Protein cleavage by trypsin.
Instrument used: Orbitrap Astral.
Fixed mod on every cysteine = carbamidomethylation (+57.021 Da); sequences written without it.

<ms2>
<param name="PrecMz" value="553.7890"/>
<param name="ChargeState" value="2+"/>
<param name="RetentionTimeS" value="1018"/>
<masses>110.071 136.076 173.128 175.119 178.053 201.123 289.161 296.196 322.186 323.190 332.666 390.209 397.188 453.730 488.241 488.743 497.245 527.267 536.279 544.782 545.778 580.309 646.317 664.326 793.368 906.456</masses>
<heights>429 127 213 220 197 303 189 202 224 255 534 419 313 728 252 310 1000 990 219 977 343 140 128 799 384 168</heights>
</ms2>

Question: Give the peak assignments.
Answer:
110.07: imm(H)
173.13: a2
175.12: y1
201.12: b2
289.16: y2
296.20: b3-18
332.67: y5^2
390.21: y3
397.19: y6^2
453.73: y7^2
488.24: y8-18^2
488.74: y8-18^2 iso1
497.25: y8^2
527.27: y4
544.78: parent-18^2
580.31: b5
646.32: y5-18
664.33: y5
793.37: y6
906.46: y7

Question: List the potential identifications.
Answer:
1. LSLEHHTNR (99%)

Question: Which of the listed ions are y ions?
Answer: y1, y2, y3, y4, y5, y6, y7 and y8.

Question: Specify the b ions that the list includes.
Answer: b2 and b5.

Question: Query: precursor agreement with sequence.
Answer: Calculated m/z 553.7887 implies an error of +0.5 ppm.